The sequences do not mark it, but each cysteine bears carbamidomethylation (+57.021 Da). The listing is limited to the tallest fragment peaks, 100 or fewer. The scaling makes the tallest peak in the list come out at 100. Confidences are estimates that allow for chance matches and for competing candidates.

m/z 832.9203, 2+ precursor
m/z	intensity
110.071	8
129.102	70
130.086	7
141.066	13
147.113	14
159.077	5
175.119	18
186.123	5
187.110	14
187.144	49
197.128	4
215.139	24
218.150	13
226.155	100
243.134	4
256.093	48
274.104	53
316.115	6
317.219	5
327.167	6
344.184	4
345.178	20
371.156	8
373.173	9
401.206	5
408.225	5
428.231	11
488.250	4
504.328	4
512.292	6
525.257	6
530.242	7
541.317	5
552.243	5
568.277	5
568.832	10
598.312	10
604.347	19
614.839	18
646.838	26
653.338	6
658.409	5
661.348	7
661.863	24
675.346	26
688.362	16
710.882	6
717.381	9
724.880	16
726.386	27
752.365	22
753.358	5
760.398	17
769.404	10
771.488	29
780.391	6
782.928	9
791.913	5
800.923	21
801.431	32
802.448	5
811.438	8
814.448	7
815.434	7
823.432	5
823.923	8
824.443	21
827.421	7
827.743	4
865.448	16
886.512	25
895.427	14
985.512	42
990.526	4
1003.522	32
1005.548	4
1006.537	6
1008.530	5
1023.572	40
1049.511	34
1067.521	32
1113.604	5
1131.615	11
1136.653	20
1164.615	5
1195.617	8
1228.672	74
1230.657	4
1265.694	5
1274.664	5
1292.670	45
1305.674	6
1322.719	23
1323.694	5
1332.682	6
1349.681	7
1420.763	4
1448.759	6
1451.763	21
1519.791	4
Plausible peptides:
1. GTDVPKW[+15.9949]ISIM[+15.9949]TER (prob. 90%)
Molecular formula: C72H117N19O24S | Calculated mass: 1663.8240 Da | Mass error: +1.3 ppm | Share of listed intensity explained: 39% | Cleavages seen: 9 of 13 | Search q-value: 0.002 | Residues the ladder does not order: G1-T2, S9-I10, M11-E13
Peak annotations: 175.119: y1, 552.243: y4, 752.365: y6, 865.448: y7, 1067.521: y8, 1195.617: y9, 1292.670: y10, 646.838: y10(2+), 159.077: b2, 274.104: b3, 373.173: b4, 1113.604: b10, 488.250: y4-CH4SO, 688.362: y6-CH4SO, 1003.522: y8-CH4SO, 1049.511: y8-H2O, 525.257: y8-H2O(2+), 1131.615: y9-CH4SO, 1228.672: y10-CH4SO, 1274.664: y10-H2O, 614.839: y10-CH4SO(2+), 141.066: b2-H2O, 256.093: b3-H2O, 345.178: a4, 800.923: precursor-CH4SO(2+), 823.923: precursor-H2O(2+), 428.231: PKW[+15.9949] internal, 541.317: PKW[+15.9949]I internal, 801.431: precursor-CH4SO(2+) isotope

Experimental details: Organism: Homo sapiens. Sample conditions: material: integrin adhesion complexes from keratinocytes; time: 72 h culture; extract: DTBP-crosslinked integrin adhesion complex isolation, in-gel trypsin digestion. The protease used was trypsin. Instrument for these spectra: Q Exactive HF.